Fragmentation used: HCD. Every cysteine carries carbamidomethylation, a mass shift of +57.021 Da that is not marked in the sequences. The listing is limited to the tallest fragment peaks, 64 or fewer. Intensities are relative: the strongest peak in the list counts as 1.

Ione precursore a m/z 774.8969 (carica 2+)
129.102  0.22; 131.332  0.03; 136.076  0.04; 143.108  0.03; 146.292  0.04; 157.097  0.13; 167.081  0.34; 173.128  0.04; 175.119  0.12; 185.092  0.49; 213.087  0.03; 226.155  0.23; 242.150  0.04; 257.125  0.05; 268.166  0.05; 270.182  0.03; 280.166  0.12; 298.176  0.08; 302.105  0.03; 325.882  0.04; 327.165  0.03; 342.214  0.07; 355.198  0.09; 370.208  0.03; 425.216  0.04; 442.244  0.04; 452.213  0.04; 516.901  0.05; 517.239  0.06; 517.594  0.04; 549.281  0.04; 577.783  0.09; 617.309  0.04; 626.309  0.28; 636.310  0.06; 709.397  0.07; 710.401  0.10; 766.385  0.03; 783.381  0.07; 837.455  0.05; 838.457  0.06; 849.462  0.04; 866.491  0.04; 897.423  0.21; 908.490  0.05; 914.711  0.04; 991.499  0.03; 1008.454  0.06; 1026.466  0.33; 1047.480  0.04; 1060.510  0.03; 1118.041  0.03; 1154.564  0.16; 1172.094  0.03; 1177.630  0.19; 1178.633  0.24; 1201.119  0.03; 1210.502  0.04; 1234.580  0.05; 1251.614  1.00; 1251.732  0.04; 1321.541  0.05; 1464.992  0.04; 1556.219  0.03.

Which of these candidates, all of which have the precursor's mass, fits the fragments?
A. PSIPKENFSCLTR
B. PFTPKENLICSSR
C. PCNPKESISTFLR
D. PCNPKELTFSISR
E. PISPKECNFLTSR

Final answer: A, PSIPKENFSCLTR.

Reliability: 0.99
Labelled peaks:
y1 175.119
y4 549.281
y5 636.310
y6 783.381
y7 897.423
y8 1026.466
y9 1154.564
y9^2+ 577.783
y10 1251.614
y10^2+ 626.309
b2 185.092
b3 298.176
y8-H2O 1008.454
y10-NH3 1234.580
y10-H2O^2+ 617.309
b2-H2O 167.081
b3-H2O 280.166
a2 157.097
a3 270.182
precursor-NH3^2+ 766.385
int(PK) 226.155
int(PKE) 355.198